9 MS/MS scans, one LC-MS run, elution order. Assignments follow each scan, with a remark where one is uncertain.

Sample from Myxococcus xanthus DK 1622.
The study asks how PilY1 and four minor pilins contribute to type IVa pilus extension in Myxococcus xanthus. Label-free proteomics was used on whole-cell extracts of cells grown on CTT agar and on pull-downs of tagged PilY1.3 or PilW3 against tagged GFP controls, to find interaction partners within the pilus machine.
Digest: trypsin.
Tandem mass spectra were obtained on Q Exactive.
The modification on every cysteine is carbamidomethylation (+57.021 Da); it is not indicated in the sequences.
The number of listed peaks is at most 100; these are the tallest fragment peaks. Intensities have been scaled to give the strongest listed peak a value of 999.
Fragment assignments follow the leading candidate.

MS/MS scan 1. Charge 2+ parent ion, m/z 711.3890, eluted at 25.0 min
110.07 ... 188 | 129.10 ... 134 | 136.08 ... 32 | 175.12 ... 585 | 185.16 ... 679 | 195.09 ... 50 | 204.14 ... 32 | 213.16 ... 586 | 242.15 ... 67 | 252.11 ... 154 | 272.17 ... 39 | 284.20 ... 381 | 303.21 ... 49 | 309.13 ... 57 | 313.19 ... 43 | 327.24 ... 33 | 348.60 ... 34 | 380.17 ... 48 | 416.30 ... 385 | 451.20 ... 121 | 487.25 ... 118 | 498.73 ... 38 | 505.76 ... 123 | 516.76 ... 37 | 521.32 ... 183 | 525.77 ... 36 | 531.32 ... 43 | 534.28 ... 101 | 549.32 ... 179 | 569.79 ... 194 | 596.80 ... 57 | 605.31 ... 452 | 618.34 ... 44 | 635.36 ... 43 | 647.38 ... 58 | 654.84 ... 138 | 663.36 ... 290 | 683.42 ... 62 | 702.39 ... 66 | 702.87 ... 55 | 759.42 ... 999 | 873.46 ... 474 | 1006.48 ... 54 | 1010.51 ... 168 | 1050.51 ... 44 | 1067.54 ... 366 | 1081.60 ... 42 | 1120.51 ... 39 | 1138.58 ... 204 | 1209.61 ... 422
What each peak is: [(175.12, "y1"), (303.21, "y2"), (416.30, "y3"), (531.32, "y4"), (759.42, "y6"), (873.46, "y7"), (1010.51, "y8"), (505.76, "y8²⁺"), (1067.54, "y9"), (534.28, "y9²⁺"), (1138.58, "y10"), (569.79, "y10²⁺"), (1209.61, "y11"), (605.31, "y11²⁺"), (654.84, "y12²⁺"), (213.16, "b2"), (284.20, "b3"), (549.32, "b6"), (663.36, "b7"), (1006.48, "b10"), (1050.51, "y9-NH3"), (525.77, "y9-NH3²⁺"), (596.80, "y11-NH3²⁺"), (185.16, "a2"), (521.32, "a6"), (635.36, "a7"), (702.39, "p-H2O²⁺"), (195.09, "int(GH)"), (242.15, "int(VAA)"), (252.11, "int(HN)"), (309.13, "int(GHN)"), (380.17, "int(AGHN)"), (110.07, "immonium H")]
Candidates, best first:
- LVAAGHNPMDIKR (99%)
Matched intensity: 89%; Cleavages seen: 11 of 12; Source protein: Chaperonin GroEL 2 (groEL2, Q1D2S1); Protein's organism: Myxococcus xanthus; Neutral mass: 1420.763 Da; Order not fixed by the main ion series: P8-M9

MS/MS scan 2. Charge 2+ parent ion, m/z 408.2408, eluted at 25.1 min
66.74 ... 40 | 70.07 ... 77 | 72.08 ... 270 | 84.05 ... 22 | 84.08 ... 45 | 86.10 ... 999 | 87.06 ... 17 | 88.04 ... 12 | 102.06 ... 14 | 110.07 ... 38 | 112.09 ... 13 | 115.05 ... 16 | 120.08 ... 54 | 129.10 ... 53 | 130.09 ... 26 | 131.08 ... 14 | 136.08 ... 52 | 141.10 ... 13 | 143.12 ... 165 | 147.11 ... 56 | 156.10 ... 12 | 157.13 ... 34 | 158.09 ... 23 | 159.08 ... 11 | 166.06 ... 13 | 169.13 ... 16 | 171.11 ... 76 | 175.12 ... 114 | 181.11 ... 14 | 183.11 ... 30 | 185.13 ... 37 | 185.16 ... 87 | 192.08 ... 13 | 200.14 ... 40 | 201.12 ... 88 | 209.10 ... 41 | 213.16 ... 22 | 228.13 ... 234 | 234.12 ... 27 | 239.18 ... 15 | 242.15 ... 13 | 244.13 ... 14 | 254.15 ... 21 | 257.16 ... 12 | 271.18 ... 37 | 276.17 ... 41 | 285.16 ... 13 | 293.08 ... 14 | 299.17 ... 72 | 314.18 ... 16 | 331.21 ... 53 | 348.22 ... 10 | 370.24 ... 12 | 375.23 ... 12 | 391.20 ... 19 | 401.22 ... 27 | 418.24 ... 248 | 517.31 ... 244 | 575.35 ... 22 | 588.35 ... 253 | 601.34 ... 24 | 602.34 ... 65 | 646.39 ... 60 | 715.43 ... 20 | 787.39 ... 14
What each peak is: [(175.12, "y1"), (331.21, "y3"), (418.24, "y4"), (517.31, "y5"), (588.35, "y6"), (115.05, "b2"), (228.13, "b3"), (299.17, "b4"), (158.09, "y1-NH3"), (257.16, "y2-NH3"), (314.18, "y3-NH3"), (401.22, "y4-NH3"), (87.06, "a2"), (200.14, "a3"), (271.18, "a4"), (143.12, "int(GL-CO)"), (157.13, "int(LA-CO)"), (171.11, "int(GL)"), (185.13, "int(LA)"), (242.15, "int(GLA)"), (244.13, "int(VSG)"), (72.08, "immonium V"), (86.10, "immonium L/I"), (112.09, "immonium R-NH3")]
Candidates, best first:
- GGLAVSGVR (99%)
Matched intensity: 71%; Cleavages seen: 6 of 8; Source protein: Peptidase, S1C (Protease Do) subfamily (MXAN_4433, Q1D419); Protein's organism: Myxococcus xanthus; Neutral mass: 814.467 Da; Order not fixed by the main ion series: G7-V8

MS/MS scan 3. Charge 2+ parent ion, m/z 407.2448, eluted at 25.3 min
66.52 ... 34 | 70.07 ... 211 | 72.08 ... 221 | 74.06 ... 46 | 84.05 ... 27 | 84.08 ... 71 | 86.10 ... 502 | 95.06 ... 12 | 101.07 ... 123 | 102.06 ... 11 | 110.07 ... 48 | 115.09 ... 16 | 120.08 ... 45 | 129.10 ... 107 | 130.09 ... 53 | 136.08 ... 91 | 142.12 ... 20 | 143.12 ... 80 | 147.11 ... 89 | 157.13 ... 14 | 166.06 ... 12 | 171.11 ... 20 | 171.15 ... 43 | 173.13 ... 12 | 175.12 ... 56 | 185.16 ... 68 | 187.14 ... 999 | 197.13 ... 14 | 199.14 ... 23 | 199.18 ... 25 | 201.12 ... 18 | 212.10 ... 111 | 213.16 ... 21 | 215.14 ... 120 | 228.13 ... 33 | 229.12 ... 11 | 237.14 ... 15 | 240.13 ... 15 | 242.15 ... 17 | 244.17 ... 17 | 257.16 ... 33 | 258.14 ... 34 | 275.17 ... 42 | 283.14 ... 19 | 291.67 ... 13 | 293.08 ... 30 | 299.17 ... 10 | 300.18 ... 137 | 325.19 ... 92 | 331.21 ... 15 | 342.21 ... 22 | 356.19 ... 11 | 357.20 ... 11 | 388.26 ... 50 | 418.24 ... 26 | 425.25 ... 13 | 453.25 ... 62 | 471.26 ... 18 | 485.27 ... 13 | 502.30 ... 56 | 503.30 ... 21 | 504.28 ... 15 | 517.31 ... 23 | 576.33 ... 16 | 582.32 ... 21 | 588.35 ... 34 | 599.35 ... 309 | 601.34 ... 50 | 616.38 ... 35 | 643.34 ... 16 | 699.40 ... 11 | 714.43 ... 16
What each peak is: [(147.11, "y1"), (275.17, "y2"), (388.26, "y3"), (502.30, "y4"), (599.35, "y5"), (300.18, "y5²⁺"), (215.14, "b2"), (129.10, "y1-H2O"), (130.09, "y1-NH3"), (257.16, "y2-H2O"), (258.14, "y2-NH3"), (485.27, "y4-NH3"), (582.32, "y5-NH3"), (291.67, "y5-NH3²⁺"), (197.13, "b2-H2O"), (74.06, "a1"), (187.14, "a2"), (212.10, "int(PN)"), (242.15, "int(LQ)"), (325.19, "int(LPN)"), (356.19, "int(NLQ)"), (453.25, "int(PNLQ)"), (70.07, "immonium P"), (84.05, "immonium Q-NH3"), (84.08, "immonium K-NH3"), (86.10, "immonium L/I"), (101.07, "immonium Q")]
Candidates, best first:
- TLPNLQK (99%)
Matched intensity: 71%; Cleavages seen: 5 of 6; Source protein: Large ribosomal subunit protein bL28 (rpmB, Q1D8W1); Protein's organism: Myxococcus xanthus; Neutral mass: 812.475 Da; Order not fixed by the main ion series: T1-L2
Probable second peptide in the scan: GGLAVSGVR, charge 2, m/z 408.24; its peaks: y1 175.12, b3 228.13, b4 299.17, y3 331.21, y4 418.24, y5 517.31, y6 588.35

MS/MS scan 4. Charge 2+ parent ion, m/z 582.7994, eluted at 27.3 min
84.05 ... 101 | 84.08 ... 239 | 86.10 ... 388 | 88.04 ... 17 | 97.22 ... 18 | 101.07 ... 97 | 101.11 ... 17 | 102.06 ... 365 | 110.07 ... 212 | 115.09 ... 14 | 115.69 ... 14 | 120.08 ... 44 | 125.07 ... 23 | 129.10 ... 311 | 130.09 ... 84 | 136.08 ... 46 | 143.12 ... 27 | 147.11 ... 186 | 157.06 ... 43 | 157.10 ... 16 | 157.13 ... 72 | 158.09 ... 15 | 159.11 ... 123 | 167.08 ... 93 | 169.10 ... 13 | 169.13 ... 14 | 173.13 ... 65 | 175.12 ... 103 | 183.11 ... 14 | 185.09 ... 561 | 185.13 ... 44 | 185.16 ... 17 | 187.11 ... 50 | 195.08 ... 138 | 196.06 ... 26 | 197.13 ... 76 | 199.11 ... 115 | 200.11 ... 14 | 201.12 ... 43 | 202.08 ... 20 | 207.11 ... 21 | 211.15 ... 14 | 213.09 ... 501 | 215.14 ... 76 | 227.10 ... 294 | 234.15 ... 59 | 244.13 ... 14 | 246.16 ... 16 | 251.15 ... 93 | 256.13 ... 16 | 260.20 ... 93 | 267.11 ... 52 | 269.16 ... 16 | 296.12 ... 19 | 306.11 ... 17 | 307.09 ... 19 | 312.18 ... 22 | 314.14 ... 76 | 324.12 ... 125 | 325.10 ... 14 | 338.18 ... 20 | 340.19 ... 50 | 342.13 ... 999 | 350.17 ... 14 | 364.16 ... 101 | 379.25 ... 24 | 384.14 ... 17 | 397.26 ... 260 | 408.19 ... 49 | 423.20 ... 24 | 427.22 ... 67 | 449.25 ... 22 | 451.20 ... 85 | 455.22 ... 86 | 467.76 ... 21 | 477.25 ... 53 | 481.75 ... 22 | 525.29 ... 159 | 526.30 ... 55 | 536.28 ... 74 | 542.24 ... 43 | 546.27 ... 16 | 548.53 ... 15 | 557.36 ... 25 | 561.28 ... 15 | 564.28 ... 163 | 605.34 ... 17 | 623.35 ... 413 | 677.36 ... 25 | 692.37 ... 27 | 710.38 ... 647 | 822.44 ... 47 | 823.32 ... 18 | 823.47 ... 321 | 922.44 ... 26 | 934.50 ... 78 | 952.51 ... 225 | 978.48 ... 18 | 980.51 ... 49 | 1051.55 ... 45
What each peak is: [(147.11, "y1"), (260.20, "y2"), (397.26, "y3"), (526.30, "y4"), (623.35, "y5"), (710.38, "y6"), (823.47, "y7"), (952.51, "y8"), (525.29, "y9²⁺"), (213.09, "b2"), (342.13, "b3"), (455.22, "b4"), (542.24, "b5"), (129.10, "y1-H2O"), (130.09, "y1-NH3"), (379.25, "y3-H2O"), (605.34, "y5-H2O"), (692.37, "y6-H2O"), (934.50, "y8-H2O"), (467.76, "y8-H2O²⁺"), (195.08, "b2-H2O"), (324.12, "b3-H2O"), (88.04, "a1"), (185.09, "a2"), (314.14, "a3"), (427.22, "a4"), (173.13, "int(IS-CO)"), (183.11, "int(IS-H2O)"), (199.11, "int(PE-CO)"), (201.12, "int(IS)"), (227.10, "int(PE)"), (251.15, "int(HL)"), (267.11, "int(EH)"), (340.19, "int(PEI)"), (364.16, "int(PEH)"), (451.20, "int(SPEH)"), (477.25, "int(PEHL)"), (84.05, "immonium E-H2O"), (84.08, "immonium K-NH3"), (86.10, "immonium L/I"), (101.11, "immonium K"), (102.06, "immonium E"), (110.07, "immonium H"), (200.11, "int(PE-CO) 13C")]
Candidates, best first:
- DPEISPEHLK (99%)
Matched intensity: 79%; Cleavages seen: 9 of 9; Source protein: Uncharacterized protein (MXAN_6698, Q1CXQ8); Protein's organism: Myxococcus xanthus; Neutral mass: 1163.584 Da; Order not fixed by the main ion series: none

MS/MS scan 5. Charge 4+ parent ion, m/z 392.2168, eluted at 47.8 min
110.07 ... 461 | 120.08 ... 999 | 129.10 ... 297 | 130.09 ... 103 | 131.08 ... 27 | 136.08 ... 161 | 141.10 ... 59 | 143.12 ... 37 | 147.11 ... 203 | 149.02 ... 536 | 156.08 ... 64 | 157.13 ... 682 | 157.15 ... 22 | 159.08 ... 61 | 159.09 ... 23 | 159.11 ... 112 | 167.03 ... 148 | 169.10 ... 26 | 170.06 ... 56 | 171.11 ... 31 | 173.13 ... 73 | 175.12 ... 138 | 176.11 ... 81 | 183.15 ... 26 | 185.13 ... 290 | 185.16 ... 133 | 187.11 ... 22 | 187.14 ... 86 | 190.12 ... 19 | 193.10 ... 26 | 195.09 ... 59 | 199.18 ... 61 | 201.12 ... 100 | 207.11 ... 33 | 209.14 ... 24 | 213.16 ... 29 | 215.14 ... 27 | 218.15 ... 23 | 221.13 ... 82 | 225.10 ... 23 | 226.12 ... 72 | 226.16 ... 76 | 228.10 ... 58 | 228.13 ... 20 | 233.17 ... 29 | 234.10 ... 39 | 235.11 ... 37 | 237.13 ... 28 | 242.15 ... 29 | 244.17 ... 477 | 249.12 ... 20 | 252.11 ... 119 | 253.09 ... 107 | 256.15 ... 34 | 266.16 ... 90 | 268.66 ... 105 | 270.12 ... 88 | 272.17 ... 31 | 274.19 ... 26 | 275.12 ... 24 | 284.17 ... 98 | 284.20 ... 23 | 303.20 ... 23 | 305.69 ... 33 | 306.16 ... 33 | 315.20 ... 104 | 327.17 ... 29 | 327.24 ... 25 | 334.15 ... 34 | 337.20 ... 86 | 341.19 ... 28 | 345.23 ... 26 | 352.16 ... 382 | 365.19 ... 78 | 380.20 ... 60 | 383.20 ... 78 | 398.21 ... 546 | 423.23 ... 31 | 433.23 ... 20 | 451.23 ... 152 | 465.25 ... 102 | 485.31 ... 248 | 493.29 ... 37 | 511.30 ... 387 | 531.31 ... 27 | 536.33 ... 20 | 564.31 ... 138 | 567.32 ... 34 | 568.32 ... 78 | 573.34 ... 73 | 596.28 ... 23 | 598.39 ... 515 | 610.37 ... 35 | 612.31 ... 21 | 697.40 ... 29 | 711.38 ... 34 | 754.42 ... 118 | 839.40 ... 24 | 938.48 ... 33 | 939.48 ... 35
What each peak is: [(147.11, "y1"), (284.17, "y2"), (341.19, "y3"), (398.21, "y4"), (511.30, "y5"), (256.15, "y5²⁺"), (610.37, "y6"), (305.69, "y6²⁺"), (697.40, "y7"), (754.42, "y8"), (352.16, "b3"), (451.23, "b4"), (226.12, "b4²⁺"), (564.31, "b5"), (711.38, "b6"), (129.10, "y1-H2O"), (130.09, "y1-NH3"), (266.16, "y2-H2O"), (380.20, "y4-H2O"), (334.15, "b3-H2O"), (938.48, "b9-H2O"), (187.11, "a2"), (423.23, "a4"), (228.13, "int(LGG)"), (252.11, "int(GGH)"), (365.19, "int(LGGH)"), (465.25, "int(DHVL)"), (110.07, "immonium H"), (120.08, "immonium F"), (939.48, "b9-H2O 13C")]
Candidates, best first:
- VDHVLFTGSVLGGHK (99%)
Matched intensity: 44%; Cleavages seen: 12 of 14; Source protein: Aldehyde dehydrogenase family protein (MXAN_2326, Q1D9X7); Protein's organism: Myxococcus xanthus; Neutral mass: 1564.838 Da; Order not fixed by the main ion series: V1-H3

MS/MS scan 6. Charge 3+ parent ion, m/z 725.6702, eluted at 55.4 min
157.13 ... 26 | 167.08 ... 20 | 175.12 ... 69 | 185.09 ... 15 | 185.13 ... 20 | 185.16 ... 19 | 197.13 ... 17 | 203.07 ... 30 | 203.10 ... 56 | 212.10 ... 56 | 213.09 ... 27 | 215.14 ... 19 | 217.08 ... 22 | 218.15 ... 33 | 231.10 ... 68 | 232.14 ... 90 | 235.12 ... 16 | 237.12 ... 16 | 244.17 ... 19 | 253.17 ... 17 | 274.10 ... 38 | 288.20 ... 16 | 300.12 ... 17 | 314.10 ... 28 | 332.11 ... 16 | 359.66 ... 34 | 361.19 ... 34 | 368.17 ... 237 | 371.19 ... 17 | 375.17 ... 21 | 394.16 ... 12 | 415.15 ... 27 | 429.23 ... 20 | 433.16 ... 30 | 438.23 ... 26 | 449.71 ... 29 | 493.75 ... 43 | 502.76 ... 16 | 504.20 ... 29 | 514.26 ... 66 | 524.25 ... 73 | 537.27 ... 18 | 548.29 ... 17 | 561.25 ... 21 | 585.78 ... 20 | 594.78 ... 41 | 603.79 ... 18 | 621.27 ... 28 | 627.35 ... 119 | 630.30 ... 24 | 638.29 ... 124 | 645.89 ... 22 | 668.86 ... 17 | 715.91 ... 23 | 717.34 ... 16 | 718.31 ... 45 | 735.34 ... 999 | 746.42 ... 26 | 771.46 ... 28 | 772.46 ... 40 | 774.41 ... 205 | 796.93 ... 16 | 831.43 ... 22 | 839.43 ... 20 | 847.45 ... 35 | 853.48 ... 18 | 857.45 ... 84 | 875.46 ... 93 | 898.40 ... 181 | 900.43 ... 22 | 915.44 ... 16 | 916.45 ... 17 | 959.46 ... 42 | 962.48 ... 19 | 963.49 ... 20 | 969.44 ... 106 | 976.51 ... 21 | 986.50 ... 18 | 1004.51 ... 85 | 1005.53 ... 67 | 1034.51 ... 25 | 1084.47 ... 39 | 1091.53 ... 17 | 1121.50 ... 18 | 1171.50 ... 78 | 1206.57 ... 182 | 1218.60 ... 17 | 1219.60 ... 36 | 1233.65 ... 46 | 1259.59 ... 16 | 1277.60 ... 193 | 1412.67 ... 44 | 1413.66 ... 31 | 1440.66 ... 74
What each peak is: [(175.12, "y1"), (232.14, "y2"), (361.19, "y3"), (524.25, "y4"), (638.29, "y5"), (735.34, "y6"), (368.17, "y6²⁺"), (898.40, "y7"), (449.71, "y7²⁺"), (969.44, "y8"), (1084.47, "y9"), (1171.50, "y10"), (514.26, "b4"), (627.35, "b5"), (774.41, "b6"), (875.46, "b7"), (438.23, "b7²⁺"), (1004.51, "b8"), (502.76, "b8²⁺"), (1091.53, "b9"), (1206.57, "b10"), (603.79, "b10²⁺"), (1277.60, "b11"), (1440.66, "b12"), (621.27, "y5-NH3"), (718.31, "y6-NH3"), (359.66, "y6-NH3²⁺"), (253.17, "b2-NH3"), (857.45, "b7-H2O"), (429.23, "b7-H2O²⁺"), (986.50, "b8-H2O"), (493.75, "b8-H2O²⁺"), (537.27, "b9-H2O²⁺"), (594.78, "b10-H2O²⁺"), (1259.59, "b11-H2O"), (630.30, "b11-H2O²⁺"), (746.42, "a6"), (976.51, "a8"), (1412.67, "a12"), (203.07, "int(SD)"), (203.10, "int(TE-CO)"), (212.10, "int(PN)"), (213.09, "int(TE-H2O)"), (217.08, "int(ES)"), (231.10, "int(TE)"), (274.10, "int(SDA)"), (314.10, "int(ESD-H2O)"), (332.11, "int(ESD)"), (375.17, "int(YPN)"), (433.16, "int(TESD)")]
Candidates, best first:
- LREDLFTESDAYPNYEGR (99%)
Matched intensity: 80%; Cleavages seen: 14 of 17; Source protein: PrkA AAA domain-containing protein (MXAN_4046, Q1D548); Protein's organism: Myxococcus xanthus; Neutral mass: 2173.989 Da; Order not fixed by the main ion series: L1-D4

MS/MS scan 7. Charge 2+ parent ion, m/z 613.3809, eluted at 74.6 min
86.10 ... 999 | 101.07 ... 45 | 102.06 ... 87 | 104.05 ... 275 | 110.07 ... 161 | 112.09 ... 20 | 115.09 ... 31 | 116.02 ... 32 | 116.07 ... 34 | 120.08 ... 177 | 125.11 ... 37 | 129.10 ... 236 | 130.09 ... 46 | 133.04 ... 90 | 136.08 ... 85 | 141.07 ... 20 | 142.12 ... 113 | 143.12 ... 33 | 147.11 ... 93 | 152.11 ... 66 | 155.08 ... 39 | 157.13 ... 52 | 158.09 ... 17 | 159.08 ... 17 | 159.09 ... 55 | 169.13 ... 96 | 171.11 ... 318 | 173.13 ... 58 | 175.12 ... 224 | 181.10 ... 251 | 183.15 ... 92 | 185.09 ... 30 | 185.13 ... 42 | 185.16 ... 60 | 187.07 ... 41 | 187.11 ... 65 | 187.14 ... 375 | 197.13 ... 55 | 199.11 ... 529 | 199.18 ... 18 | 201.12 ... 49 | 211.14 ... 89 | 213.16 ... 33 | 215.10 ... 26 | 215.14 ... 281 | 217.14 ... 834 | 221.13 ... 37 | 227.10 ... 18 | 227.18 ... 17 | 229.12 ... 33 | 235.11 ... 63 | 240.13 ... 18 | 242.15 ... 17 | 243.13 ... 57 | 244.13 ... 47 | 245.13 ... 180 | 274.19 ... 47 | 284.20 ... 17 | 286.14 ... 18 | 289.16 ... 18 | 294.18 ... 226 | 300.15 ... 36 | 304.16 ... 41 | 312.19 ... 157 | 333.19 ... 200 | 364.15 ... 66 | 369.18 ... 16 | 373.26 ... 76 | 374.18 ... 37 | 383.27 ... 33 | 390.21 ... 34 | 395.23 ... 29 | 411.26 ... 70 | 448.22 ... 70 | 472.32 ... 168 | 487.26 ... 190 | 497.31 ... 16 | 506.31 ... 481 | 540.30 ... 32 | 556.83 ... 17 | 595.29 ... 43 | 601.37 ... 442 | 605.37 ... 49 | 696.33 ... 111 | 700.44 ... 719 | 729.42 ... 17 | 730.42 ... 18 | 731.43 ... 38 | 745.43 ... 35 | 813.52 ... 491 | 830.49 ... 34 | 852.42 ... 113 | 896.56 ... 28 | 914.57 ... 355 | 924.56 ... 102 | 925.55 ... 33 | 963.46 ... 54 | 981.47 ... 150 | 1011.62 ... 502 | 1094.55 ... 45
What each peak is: [(175.12, "y1"), (274.19, "y2"), (373.26, "y3"), (472.32, "y4"), (601.37, "y5"), (700.44, "y6"), (813.52, "y7"), (914.57, "y8"), (1011.62, "y9"), (506.31, "y9²⁺"), (556.83, "y10²⁺"), (215.14, "b2"), (312.19, "b3"), (158.09, "y1-NH3"), (896.56, "y8-H2O"), (497.31, "y9-H2O²⁺"), (197.13, "b2-H2O"), (294.18, "b3-H2O"), (395.23, "b4-H2O"), (187.14, "a2"), (284.20, "a3"), (171.11, "int(TP-CO)"), (181.10, "int(TP-H2O)"), (185.16, "int(IV-CO)"), (199.11, "int(TP)"), (201.12, "int(VE-CO)"), (213.16, "int(IV)"), (229.12, "int(VE)"), (300.15, "int(TPT)"), (411.26, "int(PTIV)"), (540.30, "int(PTIVE)"), (86.10, "immonium L/I"), (102.06, "immonium E"), (112.09, "immonium R-NH3")]
Candidates, best first:
- LTPTIVEVVVR (99%)
Matched intensity: 58%; Cleavages seen: 10 of 10; Source protein: FAD-binding FR-type domain-containing protein (MXAN_5336, Q1D1I7); Protein's organism: Myxococcus xanthus; Neutral mass: 1224.747 Da; Order not fixed by the main ion series: none
Probable second peptide in the scan: MLEGVTFDWK, charge 2, m/z 613.30; its peaks: y1 147.11, b2 245.13, y2 333.19, b3 374.18, y3 448.22, y4 595.29, y5 696.33, y8 981.47, y9 1094.55

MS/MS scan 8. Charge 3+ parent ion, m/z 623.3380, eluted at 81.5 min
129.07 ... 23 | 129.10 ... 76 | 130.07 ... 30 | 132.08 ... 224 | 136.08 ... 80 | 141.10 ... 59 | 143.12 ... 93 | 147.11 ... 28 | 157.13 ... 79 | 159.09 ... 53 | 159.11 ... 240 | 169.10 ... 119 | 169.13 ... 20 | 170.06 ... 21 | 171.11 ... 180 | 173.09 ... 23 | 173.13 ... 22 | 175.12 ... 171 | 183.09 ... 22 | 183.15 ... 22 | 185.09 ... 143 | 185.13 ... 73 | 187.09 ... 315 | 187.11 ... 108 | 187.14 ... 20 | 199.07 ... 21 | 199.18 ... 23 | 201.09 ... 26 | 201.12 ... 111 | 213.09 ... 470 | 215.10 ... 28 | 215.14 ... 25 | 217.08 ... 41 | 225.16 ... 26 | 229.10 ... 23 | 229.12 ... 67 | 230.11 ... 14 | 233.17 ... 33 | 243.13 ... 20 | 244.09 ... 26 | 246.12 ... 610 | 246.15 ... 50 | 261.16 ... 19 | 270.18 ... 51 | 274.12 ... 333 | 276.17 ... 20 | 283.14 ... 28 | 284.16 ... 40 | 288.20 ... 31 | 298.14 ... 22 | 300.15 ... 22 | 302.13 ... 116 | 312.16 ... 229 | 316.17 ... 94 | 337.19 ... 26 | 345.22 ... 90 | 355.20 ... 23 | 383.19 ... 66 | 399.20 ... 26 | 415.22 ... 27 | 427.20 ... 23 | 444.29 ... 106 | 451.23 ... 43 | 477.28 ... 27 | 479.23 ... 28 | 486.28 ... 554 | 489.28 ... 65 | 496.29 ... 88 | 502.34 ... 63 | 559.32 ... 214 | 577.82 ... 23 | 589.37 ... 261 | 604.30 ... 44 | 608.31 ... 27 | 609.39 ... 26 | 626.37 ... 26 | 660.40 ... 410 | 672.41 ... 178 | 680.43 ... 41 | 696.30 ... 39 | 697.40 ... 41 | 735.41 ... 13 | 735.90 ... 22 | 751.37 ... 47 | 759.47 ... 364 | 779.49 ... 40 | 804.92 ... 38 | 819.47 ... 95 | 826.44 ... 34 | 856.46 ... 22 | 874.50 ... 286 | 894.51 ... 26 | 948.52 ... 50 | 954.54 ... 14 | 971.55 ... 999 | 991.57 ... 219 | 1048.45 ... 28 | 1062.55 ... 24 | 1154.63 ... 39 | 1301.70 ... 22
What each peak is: [(175.12, "y1"), (246.15, "y2"), (496.29, "y4"), (609.39, "y5"), (680.43, "y6"), (779.49, "y7"), (894.51, "y8"), (991.57, "y9"), (1154.63, "y10"), (577.82, "y10²⁺"), (1301.70, "y11"), (735.41, "y13²⁺"), (171.11, "b2"), (270.18, "b3"), (143.12, "a2"), (136.08, "immonium Y")]
Candidates, best first:
- VAVEPAFYPDVALLHAR (60%)
- VAVEPAFYPDVALIHAR (30%)
These differ only by I and L, which have the same mass.
Neutral mass: 1866.992 Da
Probable second peptide in the scan: SVDISESSNEFLDVVAR, charge 3, m/z 622.97; its peaks: b2 187.11, b3 302.13, y3 345.22, b4 415.22, y4 444.29, y5 559.32, y6 672.41, y7 819.47, y8 948.52, b10 1048.45

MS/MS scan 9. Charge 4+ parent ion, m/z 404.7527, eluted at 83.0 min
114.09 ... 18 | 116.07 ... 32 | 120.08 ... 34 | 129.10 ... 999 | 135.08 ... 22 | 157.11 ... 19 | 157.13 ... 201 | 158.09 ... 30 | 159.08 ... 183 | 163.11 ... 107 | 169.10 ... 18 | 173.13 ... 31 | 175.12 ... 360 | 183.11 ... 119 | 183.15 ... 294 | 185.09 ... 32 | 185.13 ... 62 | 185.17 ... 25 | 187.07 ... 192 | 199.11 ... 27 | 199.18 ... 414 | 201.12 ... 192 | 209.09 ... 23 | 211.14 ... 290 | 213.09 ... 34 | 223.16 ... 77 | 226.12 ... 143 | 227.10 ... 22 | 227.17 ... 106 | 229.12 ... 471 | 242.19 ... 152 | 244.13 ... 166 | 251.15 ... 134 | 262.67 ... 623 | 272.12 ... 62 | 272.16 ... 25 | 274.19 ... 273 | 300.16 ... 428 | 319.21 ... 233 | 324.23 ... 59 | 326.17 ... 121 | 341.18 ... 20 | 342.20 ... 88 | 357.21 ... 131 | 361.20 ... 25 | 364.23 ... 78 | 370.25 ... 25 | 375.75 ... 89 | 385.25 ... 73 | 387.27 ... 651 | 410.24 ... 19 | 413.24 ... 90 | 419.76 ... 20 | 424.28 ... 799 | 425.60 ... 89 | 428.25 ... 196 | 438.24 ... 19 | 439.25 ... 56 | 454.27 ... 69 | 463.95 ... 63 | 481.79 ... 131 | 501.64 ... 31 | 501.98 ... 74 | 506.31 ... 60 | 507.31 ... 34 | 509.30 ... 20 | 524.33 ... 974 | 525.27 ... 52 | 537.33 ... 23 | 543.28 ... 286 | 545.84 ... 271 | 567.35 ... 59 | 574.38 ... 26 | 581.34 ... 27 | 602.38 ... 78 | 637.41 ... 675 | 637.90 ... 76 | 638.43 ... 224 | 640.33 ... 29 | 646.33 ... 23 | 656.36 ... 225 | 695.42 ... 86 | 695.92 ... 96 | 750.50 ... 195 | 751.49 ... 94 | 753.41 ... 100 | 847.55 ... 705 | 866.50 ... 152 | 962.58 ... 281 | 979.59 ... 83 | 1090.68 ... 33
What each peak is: [(175.12, "y1"), (274.19, "y2"), (387.27, "y3"), (524.33, "y4"), (262.67, "y4²⁺"), (637.41, "y5"), (319.21, "y5²⁺"), (750.50, "y6"), (375.75, "y6²⁺"), (847.55, "y7"), (424.28, "y7²⁺"), (962.58, "y8"), (481.79, "y8²⁺"), (1090.68, "y9"), (545.84, "y9²⁺"), (364.23, "y9³⁺"), (602.38, "y10²⁺"), (637.90, "y11²⁺"), (425.60, "y11³⁺"), (695.42, "y12²⁺"), (463.95, "y12³⁺"), (501.64, "y13³⁺"), (227.17, "b2"), (342.20, "b3"), (413.24, "b4"), (866.50, "b8"), (979.59, "b9"), (157.11, "y1-H2O"), (158.09, "y1-NH3"), (370.25, "y3-NH3"), (507.31, "y4-NH3"), (537.33, "y9-NH3²⁺"), (199.18, "a2"), (385.25, "a4"), (157.13, "int(AL-CO)"), (159.08, "int(DA-CO)"), (183.15, "int(PL-CO)"), (185.09, "int(DP-CO)"), (185.13, "int(AL)"), (187.07, "int(DA)"), (201.12, "int(LD-CO)"), (211.14, "int(PL)"), (213.09, "int(DP)"), (223.16, "int(LH-CO)"), (229.12, "int(LD)"), (242.19, "int(LK)"), (244.13, "int(KD)"), (251.15, "int(LH)"), (300.16, "int(LDA)"), (324.23, "int(PLL)"), (326.17, "int(DPL)"), (341.18, "int(KDP)"), (357.21, "int(LKD)"), (428.25, "int(DALK)"), (439.25, "int(DPLL)"), (454.27, "int(LKDP)"), (574.38, "int(PLLHL)"), (695.92, "y12²⁺ 13C")]
Candidates, best first:
- ILDALKDPLLHLVR (99%)
Matched intensity: 79%; Cleavages seen: 13 of 13; Source protein: histidine kinase (cheA4, Q1D8X0); Protein's organism: Myxococcus xanthus; Neutral mass: 1614.982 Da; Order not fixed by the main ion series: none